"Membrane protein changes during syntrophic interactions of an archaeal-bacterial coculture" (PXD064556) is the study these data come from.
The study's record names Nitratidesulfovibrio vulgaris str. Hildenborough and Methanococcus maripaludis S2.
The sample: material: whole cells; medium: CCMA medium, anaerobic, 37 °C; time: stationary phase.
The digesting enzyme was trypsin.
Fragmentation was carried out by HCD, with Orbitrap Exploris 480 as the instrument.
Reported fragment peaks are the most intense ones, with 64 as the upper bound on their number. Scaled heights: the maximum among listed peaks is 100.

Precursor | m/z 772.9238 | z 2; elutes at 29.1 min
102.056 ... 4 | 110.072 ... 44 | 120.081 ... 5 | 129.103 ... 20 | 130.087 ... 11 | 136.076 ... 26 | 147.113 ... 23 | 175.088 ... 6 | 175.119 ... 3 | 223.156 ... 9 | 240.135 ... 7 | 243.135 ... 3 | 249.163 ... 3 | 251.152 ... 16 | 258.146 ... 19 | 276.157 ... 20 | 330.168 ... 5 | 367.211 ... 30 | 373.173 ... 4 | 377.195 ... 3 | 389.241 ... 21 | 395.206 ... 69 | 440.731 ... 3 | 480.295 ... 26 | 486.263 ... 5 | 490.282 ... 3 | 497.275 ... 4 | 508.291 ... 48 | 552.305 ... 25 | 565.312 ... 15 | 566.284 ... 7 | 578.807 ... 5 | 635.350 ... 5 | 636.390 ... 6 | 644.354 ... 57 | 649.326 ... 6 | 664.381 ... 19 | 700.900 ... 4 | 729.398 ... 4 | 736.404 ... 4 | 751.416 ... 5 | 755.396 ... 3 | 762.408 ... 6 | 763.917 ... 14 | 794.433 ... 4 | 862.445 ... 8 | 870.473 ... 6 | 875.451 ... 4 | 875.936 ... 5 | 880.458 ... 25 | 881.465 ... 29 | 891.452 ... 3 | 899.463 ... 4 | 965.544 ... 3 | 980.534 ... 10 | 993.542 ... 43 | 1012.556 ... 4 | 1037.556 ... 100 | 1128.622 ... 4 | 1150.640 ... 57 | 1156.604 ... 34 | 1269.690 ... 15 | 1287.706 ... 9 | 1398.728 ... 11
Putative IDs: {"SGLHLGVSEIYLEK": "99%"}
Modified residues: none | Elemental formula: C70H113N17O22 | Calculated monoisotopic mass: 1543.8246 Da | Matched intensity: 92% | Backbone bonds with an ion: 12 of 13 | Protein: SUF system FeS cluster assembly SufBD core domain-containing protein (MMP1169, Q6LY24) | Position in protein: 184-197 | Residues the ladder does not order: S1-G2
Fragment annotation: 102.056 (E immonium); 110.072 (H immonium); 129.103 (y1-H2O+); 130.087 (y1-NH3+); 136.076 (Y immonium); 147.113 (y1+); 223.156 (internal LH-CO); 240.135 (b3-H2O+); 243.135 (internal EI); 251.152 (internal LH); 258.146 (b3+); 276.157 (y2+); 330.168 (internal SEI); 367.211 (a4+); 373.173 (internal GVSE); 377.195 (b4-H2O+); 389.241 (y3+); 395.206 (b4+); 440.731 (b9++); 480.295 (a5+); 490.282 (b5-H2O+); 497.275 (b10++); 508.291 (b5+); 552.305 (y4+); 565.312 (b6+); 578.807 (b11++); 635.350 (b12++); 636.390 (a7+); 644.354 (y11++); 664.381 (b7+); 700.900 (y12++); 751.416 (b8+); 763.917 (parent-H2O++); 794.433 (y6+); 862.445 (b9-H2O+); 880.458 (b9+); 881.465 (y7+); 965.544 (a10+); 980.534 (y8+); 993.542 (b10+); 1037.556 (y9+); 1150.640 (y10+); 1156.604 (b11+); 1269.690 (b12+); 1287.706 (y11+); 1398.728 (b13+)